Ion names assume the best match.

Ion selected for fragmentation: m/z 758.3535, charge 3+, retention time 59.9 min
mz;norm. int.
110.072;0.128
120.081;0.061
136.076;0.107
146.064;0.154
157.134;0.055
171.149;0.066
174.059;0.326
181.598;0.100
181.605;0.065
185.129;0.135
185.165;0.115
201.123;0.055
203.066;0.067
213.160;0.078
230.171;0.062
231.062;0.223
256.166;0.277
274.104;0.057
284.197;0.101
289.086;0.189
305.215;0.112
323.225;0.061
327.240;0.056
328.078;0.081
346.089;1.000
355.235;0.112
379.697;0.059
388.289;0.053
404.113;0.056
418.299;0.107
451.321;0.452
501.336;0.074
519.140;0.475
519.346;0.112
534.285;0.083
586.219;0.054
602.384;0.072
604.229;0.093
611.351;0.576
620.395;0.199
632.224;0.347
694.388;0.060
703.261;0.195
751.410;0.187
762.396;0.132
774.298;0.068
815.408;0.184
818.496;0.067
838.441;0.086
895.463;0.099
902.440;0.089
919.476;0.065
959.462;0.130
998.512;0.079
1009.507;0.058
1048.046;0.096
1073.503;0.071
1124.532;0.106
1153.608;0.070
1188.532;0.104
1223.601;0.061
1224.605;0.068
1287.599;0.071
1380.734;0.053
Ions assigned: 146.06 a1+ | 157.13 int. IA-CO | 174.06 b1+ | 185.13 int. IA | 185.17 int. LV-CO | 203.07 int. DD-CO | 213.16 int. LV | 231.06 int. DD | 256.17 int. IAA | 284.20 int. ALV | 289.09 b2+ | 305.22 tag ion | 346.09 int. DDD | 355.24 int. AALV | 379.70 y3++ | 404.11 b3+ | 451.32 y1+ | 519.14 b4+ | 604.23 a5+ | 611.35 y2+ | 632.22 b5+ | 694.39 y3-CH4SO+ | 703.26 b6+ | 751.41 y4-CH4SO+ | 774.30 b7+ | 815.41 y4+ | 838.44 y5-CH4SO+ | 895.46 y6-CH4SO+ | 902.44 y5+ | 959.46 y6+ | 1009.51 y7-CH4SO+ | 1073.50 y7+ | 1124.53 y8-CH4SO+ | 1188.53 y8+ | 1223.60 y9-CH4SO+ | 1224.61 y9-CH4SO+ 13C | 1287.60 y9+
Rank 1: [Acetyl]-MDDDIAALVVDNGSGM[Oxidation]C[Carbamidomethyl]K[TMTpro] (99%)
Modified residues: acetylation on the N-terminus, oxidation on M16, carbamidomethylation on C17 and a TMTpro tag on K18; Calculated monoisotopic mass: 2272.0346 Da; Intensity explained: 75%; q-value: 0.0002; Protein: Actin, cytoplasmic 1 (Actb, P60710); Position in protein: 1-18; Neutral mass: 2272.039 Da

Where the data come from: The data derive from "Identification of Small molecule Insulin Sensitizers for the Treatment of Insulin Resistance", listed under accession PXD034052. The material is from Mus musculus. Sample conditions: multiplex: pooled TMTpro-16plex channels of mixed experimental conditions. Digestion enzyme: trypsin. Acquisition details: instrument Orbitrap Eclipse, fragmentation HCD.